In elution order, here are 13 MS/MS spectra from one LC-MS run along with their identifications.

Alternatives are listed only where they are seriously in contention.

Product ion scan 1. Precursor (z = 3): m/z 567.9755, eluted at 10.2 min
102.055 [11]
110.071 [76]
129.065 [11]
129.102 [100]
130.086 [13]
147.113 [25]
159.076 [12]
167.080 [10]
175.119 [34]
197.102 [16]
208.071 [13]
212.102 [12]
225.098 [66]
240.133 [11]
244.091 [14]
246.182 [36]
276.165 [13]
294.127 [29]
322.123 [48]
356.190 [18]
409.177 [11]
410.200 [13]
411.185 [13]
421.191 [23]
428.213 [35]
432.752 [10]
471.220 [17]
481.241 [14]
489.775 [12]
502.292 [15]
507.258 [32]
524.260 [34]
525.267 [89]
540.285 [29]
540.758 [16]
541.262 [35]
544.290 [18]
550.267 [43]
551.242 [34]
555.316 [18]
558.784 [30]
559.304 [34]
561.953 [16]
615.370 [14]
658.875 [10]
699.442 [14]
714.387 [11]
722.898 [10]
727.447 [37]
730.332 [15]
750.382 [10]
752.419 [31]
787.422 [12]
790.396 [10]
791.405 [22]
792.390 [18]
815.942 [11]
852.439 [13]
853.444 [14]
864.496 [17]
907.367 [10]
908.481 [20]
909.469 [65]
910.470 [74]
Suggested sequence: AGEQTKSEQKLLQNK
Confidence in the match: 90%
Lower-ranked matches: none found
Elemental formula: C71H124N22O26
Theoretical neutral mass: 1700.9057 Da
Neutral mass: 1700.905 Da
Interpreted peaks:
mz,ion
147.113,y1 +K
502.292,y4 +LQN
615.370,y5 +L
658.875,y11^2
722.898,y12^2 +Q
787.422,y13^2 +E
815.942,y14^2 +G
544.290,y14^3
129.065,b2 +AG
129.102,y1-H2O
130.086,y1-NH3
714.387,y12-NH3^2
471.220,b9-H2O^2
102.055,Imm-E

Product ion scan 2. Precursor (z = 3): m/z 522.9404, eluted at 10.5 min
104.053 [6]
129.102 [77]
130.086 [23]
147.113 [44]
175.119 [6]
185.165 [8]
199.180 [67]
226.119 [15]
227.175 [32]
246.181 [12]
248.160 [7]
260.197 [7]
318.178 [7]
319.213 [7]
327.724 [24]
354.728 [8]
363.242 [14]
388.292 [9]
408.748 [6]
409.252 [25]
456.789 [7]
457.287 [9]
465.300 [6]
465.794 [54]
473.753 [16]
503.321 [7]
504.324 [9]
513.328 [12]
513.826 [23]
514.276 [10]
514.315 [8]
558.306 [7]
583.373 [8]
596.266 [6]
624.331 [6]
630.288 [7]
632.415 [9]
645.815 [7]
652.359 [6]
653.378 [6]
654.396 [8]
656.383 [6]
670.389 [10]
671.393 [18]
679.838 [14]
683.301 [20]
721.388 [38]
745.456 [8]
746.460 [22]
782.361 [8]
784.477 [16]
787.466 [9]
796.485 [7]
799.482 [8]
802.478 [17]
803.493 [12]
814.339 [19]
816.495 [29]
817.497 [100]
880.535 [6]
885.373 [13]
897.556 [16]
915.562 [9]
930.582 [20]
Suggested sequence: RIKGQVAMSYDNGK
Confidence in the match: 90%
Lower-ranked matches: none found
Elemental formula: C66H111N21O21S
Theoretical neutral mass: 1565.7984 Da
Neutral mass: 1565.799 Da
Interpreted peaks:
mz,ion
147.113,y1 +K
318.178,y3 +NG
596.266,y5 +YD
683.301,y6 +S
814.339,y7 +M
885.373,y8 +A
583.373,b5
129.102,y1-H2O
130.086,y1-NH3
104.053,Imm-M

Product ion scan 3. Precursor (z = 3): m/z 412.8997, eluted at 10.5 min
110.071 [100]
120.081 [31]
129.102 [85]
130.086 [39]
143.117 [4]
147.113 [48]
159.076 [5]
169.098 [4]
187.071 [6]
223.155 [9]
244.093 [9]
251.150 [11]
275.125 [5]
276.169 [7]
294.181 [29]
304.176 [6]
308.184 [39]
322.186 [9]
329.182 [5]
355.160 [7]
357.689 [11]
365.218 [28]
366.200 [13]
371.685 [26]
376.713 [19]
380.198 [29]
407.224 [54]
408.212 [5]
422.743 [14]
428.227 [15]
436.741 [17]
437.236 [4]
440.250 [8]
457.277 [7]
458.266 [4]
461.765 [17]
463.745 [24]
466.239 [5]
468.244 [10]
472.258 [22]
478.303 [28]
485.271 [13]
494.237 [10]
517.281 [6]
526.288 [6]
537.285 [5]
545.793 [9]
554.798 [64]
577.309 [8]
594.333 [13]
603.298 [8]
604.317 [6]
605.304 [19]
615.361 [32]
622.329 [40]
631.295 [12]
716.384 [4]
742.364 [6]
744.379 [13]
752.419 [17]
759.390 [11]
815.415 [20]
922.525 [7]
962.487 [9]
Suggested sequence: KGEGIHHIAFK
Confidence in the match: 99%
Lower-ranked matches: none found
Elemental formula: C57H89N17O14
Theoretical neutral mass: 1235.6775 Da
Neutral mass: 1235.677 Da
Interpreted peaks:
mz,ion
147.113,y1 +K
294.181,y2 +F
365.218,y3 +A
478.303,y4 +I
615.361,y5 +H
308.184,y5^2
752.419,y6 +H
376.713,y6^2
922.525,y8 +GI
461.765,y8^2
526.288,y9^2 +E
554.798,y10^2 +G
485.271,b5
622.329,b6 +H
759.390,b7 +H
380.198,b7^2
436.741,b8^2 +I
472.258,b9^2 +A
545.793,b10^2 +F
129.102,y1-H2O
130.086,y1-NH3
276.169,y2-H2O
517.281,y9-H2O^2
169.098,b2-NH3
355.160,b4-NH3
468.244,b5-NH3
604.317,b6-H2O
605.304,b6-NH3
742.364,b7-NH3
371.685,b7-NH3^2
428.227,b8-NH3^2
463.745,b9-NH3^2
537.285,b10-NH3^2
457.277,a5
594.333,a6
407.224,precursor-NH3^3
159.076,internal-GE-CO
187.071,internal-GE
223.155,internal-IH-CO
244.093,internal-GEG
251.150,internal-IH
275.125,internal-HH
322.186,internal-HIA
110.071,Imm-H
120.081,Imm-F

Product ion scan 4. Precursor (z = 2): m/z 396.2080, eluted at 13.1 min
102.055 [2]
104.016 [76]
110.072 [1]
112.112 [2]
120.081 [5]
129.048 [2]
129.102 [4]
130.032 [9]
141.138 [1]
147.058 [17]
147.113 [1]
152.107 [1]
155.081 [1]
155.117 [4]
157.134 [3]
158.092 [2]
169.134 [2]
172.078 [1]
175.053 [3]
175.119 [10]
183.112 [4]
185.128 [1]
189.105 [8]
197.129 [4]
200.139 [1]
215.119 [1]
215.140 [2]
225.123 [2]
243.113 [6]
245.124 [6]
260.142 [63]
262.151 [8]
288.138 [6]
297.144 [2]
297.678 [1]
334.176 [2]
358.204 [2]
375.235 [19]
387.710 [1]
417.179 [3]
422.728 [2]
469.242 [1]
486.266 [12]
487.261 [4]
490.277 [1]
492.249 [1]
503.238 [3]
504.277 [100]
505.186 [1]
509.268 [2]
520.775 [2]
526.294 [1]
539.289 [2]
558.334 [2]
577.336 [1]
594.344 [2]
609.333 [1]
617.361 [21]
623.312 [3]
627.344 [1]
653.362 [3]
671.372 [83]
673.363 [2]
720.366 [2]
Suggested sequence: ACITVER
Confidence in the match: 85%
Lower-ranked matches: none found
Elemental formula: C32H58N10O11S
Theoretical neutral mass: 790.4007 Da
Neutral mass: 790.401 Da
Interpreted peaks:
mz,ion
175.119,y1 +R
504.277,y4 +TVE
617.361,y5 +I
720.366,y6 +C
175.053,b2 +AC
288.138,b3 +I
158.092,y1-NH3
486.266,y4-H2O
147.058,a2
260.142,a3
197.129,internal-IT-H2O
215.140,internal-IT
102.055,Imm-E

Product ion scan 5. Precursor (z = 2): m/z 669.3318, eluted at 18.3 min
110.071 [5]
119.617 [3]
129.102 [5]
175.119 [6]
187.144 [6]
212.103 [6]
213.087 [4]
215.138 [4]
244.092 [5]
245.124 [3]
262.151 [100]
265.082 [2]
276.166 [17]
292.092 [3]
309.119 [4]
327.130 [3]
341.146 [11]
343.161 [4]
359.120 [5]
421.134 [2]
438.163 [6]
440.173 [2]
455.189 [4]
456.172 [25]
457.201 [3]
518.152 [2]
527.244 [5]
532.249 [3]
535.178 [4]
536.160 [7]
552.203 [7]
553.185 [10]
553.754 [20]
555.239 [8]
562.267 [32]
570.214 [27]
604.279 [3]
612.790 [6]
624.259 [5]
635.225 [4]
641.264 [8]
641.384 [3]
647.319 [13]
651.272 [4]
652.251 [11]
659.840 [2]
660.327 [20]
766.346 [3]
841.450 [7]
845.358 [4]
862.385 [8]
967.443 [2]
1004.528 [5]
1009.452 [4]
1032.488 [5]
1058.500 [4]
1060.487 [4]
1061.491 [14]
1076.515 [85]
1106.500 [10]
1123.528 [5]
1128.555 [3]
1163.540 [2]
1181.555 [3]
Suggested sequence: LTPGWYRSDSR
Confidence in the match: 90%
Lower-ranked matches: none found
Elemental formula: C59H88N18O18
Theoretical neutral mass: 1336.6524 Da
Neutral mass: 1336.649 Da
Interpreted peaks:
mz,ion
175.119,y1 +R
262.151,y2 +S
1123.528,y9
562.267,y9^2
612.790,y10^2 +T
215.138,b2 +LT
1076.515,b9
1163.540,b10 +S
245.124,y2-NH3
766.346,y6-NH3
1009.452,y8-NH3
1106.500,y9-NH3
553.754,y9-NH3^2
604.279,y10-NH3^2
1058.500,b9-H2O
187.144,a2
660.327,precursor-H2O^2

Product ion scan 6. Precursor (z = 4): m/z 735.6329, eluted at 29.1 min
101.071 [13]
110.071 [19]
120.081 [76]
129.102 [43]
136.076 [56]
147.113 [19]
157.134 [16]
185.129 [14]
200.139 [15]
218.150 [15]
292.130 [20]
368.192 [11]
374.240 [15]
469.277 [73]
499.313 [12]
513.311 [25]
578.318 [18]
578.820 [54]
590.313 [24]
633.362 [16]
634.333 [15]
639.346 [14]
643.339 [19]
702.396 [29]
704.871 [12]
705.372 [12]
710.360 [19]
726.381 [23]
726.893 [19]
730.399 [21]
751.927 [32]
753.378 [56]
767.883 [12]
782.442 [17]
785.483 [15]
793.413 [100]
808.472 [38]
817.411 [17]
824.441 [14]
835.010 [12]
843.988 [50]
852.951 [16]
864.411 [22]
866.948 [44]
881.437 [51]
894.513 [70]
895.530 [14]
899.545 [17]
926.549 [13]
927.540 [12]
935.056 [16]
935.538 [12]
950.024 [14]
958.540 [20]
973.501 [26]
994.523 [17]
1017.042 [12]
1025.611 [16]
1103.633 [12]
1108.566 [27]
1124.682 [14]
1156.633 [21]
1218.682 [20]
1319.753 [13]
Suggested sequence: SGRVLKDAVVVSSGDDFVNIQYTDGVAK
Confidence in the match: 99%
Lower-ranked matches: none found
Elemental formula: C128H207N35O44
Theoretical neutral mass: 2938.5036 Da
Neutral mass: 2938.502 Da
Interpreted peaks:
mz,ion
147.113,y1 +K
218.150,y2 +A
374.240,y4 +GV
590.313,y6 +TD
753.378,y7 +Y
881.437,y8 +Q
994.523,y9 +I
1108.566,y10 +N
513.311,b5
926.549,b9
1025.611,b10 +V
1124.682,b11 +V
793.413,b16^2
866.948,b17^2 +F
973.501,b19^2 +VN
129.102,y1-H2O
200.139,y2-H2O
864.411,y8-NH3
726.893,b15-H2O^2
101.071,Imm-Q
120.081,Imm-F
136.076,Imm-Y
Probably co-isolated: AGYQTAIVGKWHLEAIPPGAK/3 at m/z 736.41, with b3 292.130, y5 469.277, y8 782.442, y9 895.530

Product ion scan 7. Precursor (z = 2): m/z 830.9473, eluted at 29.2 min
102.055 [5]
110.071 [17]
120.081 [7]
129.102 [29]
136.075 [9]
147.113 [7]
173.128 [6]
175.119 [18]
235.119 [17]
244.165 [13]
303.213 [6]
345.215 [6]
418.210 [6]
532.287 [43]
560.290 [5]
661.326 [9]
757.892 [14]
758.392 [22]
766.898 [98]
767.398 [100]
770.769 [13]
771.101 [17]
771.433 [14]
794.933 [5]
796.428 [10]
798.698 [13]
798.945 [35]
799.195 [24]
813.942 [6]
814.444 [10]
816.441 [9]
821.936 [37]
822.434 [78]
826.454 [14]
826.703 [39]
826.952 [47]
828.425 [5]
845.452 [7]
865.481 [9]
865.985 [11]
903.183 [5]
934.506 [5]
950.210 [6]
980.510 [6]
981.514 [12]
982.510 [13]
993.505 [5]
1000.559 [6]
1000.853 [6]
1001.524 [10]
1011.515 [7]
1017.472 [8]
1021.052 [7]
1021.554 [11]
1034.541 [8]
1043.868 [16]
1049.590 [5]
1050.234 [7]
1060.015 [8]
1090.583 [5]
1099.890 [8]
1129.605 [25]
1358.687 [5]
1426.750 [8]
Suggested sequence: RLFDEIAPLCAERK
Confidence in the match: 90%
Lower-ranked matches: none found
Elemental formula: C73H121N21O21S
Theoretical neutral mass: 1659.8767 Da
Neutral mass: 1659.880 Da
Interpreted peaks:
mz,ion
147.113,y1 +K
303.213,y2 +R
816.441,y7
1000.559,y9 +IA
1129.605,y10 +E
532.287,b4
661.326,b5 +E
845.452,b7 +IA
1358.687,b12
757.892,b13^2 +R
129.102,y1-H2O
828.425,b7-NH3
821.936,precursor-H2O^2
822.434,precursor-NH3^2
102.055,Imm-E
120.081,Imm-F
758.392,b13^2 M+1

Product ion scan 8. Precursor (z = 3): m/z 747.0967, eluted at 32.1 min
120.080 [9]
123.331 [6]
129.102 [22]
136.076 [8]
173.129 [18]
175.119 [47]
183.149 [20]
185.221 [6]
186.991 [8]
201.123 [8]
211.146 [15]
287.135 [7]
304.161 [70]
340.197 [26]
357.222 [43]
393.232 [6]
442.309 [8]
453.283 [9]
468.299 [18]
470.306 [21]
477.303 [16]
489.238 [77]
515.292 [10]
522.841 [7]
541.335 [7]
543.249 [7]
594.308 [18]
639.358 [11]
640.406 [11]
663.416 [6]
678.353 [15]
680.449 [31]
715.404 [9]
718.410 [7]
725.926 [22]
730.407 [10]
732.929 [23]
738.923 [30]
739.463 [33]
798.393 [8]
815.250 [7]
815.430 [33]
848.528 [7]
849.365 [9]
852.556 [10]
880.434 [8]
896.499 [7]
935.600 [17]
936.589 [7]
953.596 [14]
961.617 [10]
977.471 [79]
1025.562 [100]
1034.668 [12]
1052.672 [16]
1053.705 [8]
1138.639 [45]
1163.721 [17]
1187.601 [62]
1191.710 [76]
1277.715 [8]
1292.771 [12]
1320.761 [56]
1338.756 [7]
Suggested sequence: IGKLEVVITVPLPSDYPDRK
Confidence in the match: 90%
Lower-ranked matches: none found
Elemental formula: C103H171N25O30
Theoretical neutral mass: 2238.2624 Da
Neutral mass: 2238.268 Da
Interpreted peaks:
mz,ion
515.292,y4
678.353,y5 +Y
977.471,y8 +PSD
489.238,y8^2
1187.601,y10 +PL
594.308,y10^2
541.335,b5
640.406,b6 +V
739.463,b7 +V
852.556,b8 +I
953.596,b9 +T
477.303,b9^2
1052.672,b10 +V
129.102,y1-H2O
935.600,b9-H2O
936.589,b9-NH3
468.299,b9-H2O^2
1034.668,b10-H2O
136.076,Imm-Y
Probably co-isolated: SIRLPIPALTEER/2 at m/z 747.94, with y1 175.119, b2 201.123, y2 304.161, b3 357.222, b4 470.306, b6 680.449, y7 815.430, b9 961.617, y9 1025.562, y10 1138.639, b11 1191.710, b12 1320.761

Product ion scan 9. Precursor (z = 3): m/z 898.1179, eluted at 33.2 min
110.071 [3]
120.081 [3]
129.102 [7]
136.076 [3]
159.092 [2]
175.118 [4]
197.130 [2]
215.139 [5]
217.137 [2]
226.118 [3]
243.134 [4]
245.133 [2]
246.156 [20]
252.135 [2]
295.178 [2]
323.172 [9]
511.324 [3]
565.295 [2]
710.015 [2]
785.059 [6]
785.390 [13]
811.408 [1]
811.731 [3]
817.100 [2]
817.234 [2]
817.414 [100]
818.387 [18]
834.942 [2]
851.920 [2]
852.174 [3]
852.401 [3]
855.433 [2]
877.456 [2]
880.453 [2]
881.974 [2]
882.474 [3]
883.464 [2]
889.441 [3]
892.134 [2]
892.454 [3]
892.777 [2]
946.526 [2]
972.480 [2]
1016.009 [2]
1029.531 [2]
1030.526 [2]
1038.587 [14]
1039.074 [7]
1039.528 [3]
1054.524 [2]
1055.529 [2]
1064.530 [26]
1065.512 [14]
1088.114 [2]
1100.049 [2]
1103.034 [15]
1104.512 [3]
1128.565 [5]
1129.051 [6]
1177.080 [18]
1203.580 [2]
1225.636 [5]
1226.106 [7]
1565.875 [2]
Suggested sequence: ELPPGAPSSFTNAVGNFRISSTTDAR
Confidence in the match: 90%
Lower-ranked matches: none found
Elemental formula: C116H182N34O40
Theoretical neutral mass: 2691.3253 Da
Neutral mass: 2691.332 Da
Interpreted peaks:
mz,ion
175.118,y1 +R
246.156,y2 +A
855.433,y16^2
972.480,y18^2 +SF
1016.009,y19^2 +S
1064.530,y20^2 +P
1100.049,y21^2 +A
1128.565,y22^2 +G
1177.080,y23^2 +P
785.059,y23^3
243.134,b2 +EL
565.295,b6
1055.529,y20-H2O^2
215.139,a2
892.454,precursor-NH3^3
226.118,internal-PGA
252.135,internal-PPG
323.172,internal-PPGA
120.081,Imm-F
785.390,y23^3 M+1

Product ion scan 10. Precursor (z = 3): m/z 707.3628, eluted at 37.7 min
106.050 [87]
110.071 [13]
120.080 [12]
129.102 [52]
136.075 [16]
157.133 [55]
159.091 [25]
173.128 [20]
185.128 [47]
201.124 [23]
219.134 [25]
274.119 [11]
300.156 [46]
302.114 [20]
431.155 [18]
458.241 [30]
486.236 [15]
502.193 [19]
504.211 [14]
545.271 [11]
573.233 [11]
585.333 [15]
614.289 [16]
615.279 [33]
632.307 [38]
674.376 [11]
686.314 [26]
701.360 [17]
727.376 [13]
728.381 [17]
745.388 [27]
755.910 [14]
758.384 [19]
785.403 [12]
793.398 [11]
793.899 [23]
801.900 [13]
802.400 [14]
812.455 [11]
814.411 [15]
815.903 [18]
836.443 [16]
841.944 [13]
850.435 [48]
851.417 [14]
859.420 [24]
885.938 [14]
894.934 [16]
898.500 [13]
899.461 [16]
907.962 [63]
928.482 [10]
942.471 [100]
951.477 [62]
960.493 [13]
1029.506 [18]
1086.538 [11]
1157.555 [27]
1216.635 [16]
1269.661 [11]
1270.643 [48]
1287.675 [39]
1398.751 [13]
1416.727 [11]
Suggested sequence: LADWEAKQSQLKGMLDSLS
Confidence in the match: 99%
Lower-ranked matches: none found
Elemental formula: C92H150N24O31S
Theoretical neutral mass: 2119.0620 Da
Neutral mass: 2119.067 Da
Interpreted peaks:
mz,ion
106.050,y1 +S
219.134,y2 +L
850.435,y8
185.128,b2 +LA
300.156,b3 +D
486.236,b4 +W
615.279,b5 +E
686.314,b6 +A
814.411,b7 +K
942.471,b8 +Q
1029.506,b9 +S
1157.555,b10 +Q
1270.643,b11 +L
1398.751,b12 +K
728.381,b13^2 +G
793.899,b14^2 +M
907.962,b16^2 +LD
951.477,b17^2 +S
201.124,y2-H2O
157.133,a2
458.241,a4
701.360,precursor-H2O^3
274.119,internal-DW-CO
302.114,internal-DW
431.155,internal-DWE
502.193,internal-ADWE
159.091,Imm-W

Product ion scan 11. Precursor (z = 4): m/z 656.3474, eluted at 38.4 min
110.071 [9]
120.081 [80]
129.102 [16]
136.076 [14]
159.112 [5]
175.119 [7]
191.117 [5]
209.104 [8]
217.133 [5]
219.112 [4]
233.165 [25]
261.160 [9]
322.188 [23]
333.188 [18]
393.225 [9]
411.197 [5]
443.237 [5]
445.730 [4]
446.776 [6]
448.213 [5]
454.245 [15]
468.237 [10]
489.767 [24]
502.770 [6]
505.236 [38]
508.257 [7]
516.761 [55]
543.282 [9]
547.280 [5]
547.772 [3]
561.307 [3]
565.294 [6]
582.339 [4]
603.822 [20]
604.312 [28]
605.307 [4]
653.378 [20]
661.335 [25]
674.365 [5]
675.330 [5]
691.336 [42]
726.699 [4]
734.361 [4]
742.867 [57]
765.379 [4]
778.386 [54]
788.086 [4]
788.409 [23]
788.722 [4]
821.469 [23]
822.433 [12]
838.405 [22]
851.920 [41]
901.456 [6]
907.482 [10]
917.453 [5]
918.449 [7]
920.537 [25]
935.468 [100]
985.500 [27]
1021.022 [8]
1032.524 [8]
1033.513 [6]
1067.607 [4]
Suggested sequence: FILAHAPAVFAYDLDGRWKEFR
Confidence in the match: 99%
Lower-ranked matches: none found
Elemental formula: C126H180N32O30
Theoretical neutral mass: 2621.3543 Da
Neutral mass: 2621.360 Da
Interpreted peaks:
mz,ion
175.119,y1 +R
322.188,y2 +F
489.767,y7^2
547.280,y8^2 +D
603.822,y9^2 +L
661.335,y10^2 +D
742.867,y11^2 +Y
778.386,y12^2 +A
851.920,y13^2 +F
901.456,y14^2 +V
985.500,y16^2 +PA
1021.022,y17^2 +A
726.699,y18^3 +H
261.160,b2 +FI
582.339,b5 +LAH
653.378,b6 +A
821.469,b8 +PA
920.537,b9 +V
1067.607,b10 +F
734.361,y11-NH3^2
233.165,a2
191.117,internal-FA-CO
209.104,internal-AH
219.112,internal-FA
393.225,internal-LAHA
110.071,Imm-H
120.081,Imm-F
136.076,Imm-Y
Probably co-isolated: FILHYNFPPFSVGDTGR/3 at m/z 656.33, with y3 333.188, y4 448.213, y5 505.236, b5 674.365, y7 691.336, b6 788.409, y8 838.405, b8 1032.524

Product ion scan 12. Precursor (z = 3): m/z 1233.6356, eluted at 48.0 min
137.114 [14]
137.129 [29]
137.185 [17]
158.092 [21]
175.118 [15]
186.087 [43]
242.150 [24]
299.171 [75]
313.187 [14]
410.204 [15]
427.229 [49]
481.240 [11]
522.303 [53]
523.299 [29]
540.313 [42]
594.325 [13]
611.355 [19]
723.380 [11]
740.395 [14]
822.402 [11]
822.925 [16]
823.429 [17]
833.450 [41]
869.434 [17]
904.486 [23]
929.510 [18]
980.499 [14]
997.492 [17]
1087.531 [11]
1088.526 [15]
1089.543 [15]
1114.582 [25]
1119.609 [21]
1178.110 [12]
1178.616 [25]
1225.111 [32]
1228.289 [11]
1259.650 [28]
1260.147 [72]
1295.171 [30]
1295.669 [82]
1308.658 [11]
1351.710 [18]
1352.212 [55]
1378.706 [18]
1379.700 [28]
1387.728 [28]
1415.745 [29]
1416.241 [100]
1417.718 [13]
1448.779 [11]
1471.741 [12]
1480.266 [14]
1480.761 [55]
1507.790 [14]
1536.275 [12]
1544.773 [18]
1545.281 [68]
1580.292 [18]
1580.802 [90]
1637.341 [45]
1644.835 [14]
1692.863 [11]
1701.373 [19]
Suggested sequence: NALQLAEEGALAYQSSFDLTKTEVSKAPVDSFIR
Confidence in the match: 99%
Lower-ranked matches: none found
Elemental formula: C164H260N42O55
Theoretical neutral mass: 3697.8839 Da
Neutral mass: 3697.885 Da
Interpreted peaks:
mz,ion
175.118,y1 +R
522.303,y4 +SFI
833.450,y7 +PVD
904.486,y8 +A
1119.609,y10 +SK
1448.779,y13 +TEV
1178.110,y21^2
1259.650,y22^2 +Y
1295.171,y23^2 +A
1351.710,y24^2 +L
1415.745,y26^2 +GA
1480.266,y27^2 +E
1544.773,y28^2 +E
1580.292,y29^2 +A
186.087,b2 +NA
299.171,b3 +L
427.229,b4 +Q
540.313,b5 +L
611.355,b6 +A
740.395,b7 +E
869.434,b8 +E
997.492,b10 +GA
1378.706,y25-NH3^2
1471.741,y27-NH3^2
1536.275,y28-NH3^2
410.204,b4-NH3
594.325,b6-NH3
158.092,a2
242.150,internal-LQ
313.187,internal-ALQ
1178.616,y21^2 M+1
1260.147,y22^2 M+1
1295.669,y23^2 M+1
1352.212,y24^2 M+1

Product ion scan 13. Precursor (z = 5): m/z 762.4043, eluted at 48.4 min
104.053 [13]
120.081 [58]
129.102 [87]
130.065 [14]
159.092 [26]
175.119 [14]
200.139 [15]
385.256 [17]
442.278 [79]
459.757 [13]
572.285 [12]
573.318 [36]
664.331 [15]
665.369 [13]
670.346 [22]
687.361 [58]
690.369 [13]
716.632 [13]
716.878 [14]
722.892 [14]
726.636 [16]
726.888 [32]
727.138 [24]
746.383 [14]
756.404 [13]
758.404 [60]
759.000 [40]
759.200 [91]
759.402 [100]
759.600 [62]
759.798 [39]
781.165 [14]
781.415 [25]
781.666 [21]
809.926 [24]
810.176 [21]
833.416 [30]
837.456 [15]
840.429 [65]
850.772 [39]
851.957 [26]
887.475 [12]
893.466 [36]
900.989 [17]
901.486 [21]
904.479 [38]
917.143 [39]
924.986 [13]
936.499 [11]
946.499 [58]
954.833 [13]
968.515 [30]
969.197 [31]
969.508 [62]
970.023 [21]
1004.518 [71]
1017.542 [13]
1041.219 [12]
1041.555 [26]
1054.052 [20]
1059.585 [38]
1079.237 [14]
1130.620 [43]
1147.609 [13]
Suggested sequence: LAERFESLLAKADAWVAEKGSRPMVFFANMGPLR
Confidence in the match: 99%
Lower-ranked matches: none found
Elemental formula: C173H271N47O46S2
Theoretical neutral mass: 3806.9753 Da
Neutral mass: 3806.985 Da
Interpreted peaks:
mz,ion
175.119,y1 +R
385.256,y3 +PL
442.278,y4 +G
573.318,y5 +M
687.361,y6 +N
758.404,y7 +A
840.429,y15^2
904.479,y16^2 +K
1004.518,y18^2 +AE
1054.052,y19^2 +V
850.772,y23^3
893.466,y24^3 +K
917.143,y25^3 +A
954.833,y26^3 +L
746.383,b6
833.416,b7 +S
946.499,b8 +L
1059.585,b9 +L
1130.620,b10 +A
722.892,b13^2 +KAD
900.989,b16^2 +AWV
936.499,b17^2 +A
968.515,b26^3
1017.542,b27^3 +F
1041.219,b28^3 +A
1079.237,b29^3 +N
759.000,precursor-NH3^5
200.139,internal-AK
104.053,Imm-M
120.081,Imm-F
159.092,Imm-W
759.200,precursor-NH3^5 M+1
759.402,precursor-NH3^5 M+2
759.600,precursor-NH3^5 M+3
901.486,b16^2 M+1
1041.555,b28^3 M+1

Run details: Taxonomy: Akkermansia muciniphila ATCC BAA-835. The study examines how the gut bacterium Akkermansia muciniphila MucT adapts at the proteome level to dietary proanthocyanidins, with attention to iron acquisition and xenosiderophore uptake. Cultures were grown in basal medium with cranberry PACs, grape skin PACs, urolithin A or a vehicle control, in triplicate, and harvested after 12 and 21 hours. Recorded for this sample: strain: MucT (ATCC BAA-835); material: cells; medium: basal medium; treatment: vehicle control; time: 21 h. Proteolytic enzyme: trypsin. The measurements used Orbitrap Exploris 480 as the mass spectrometer and HCD for fragmentation.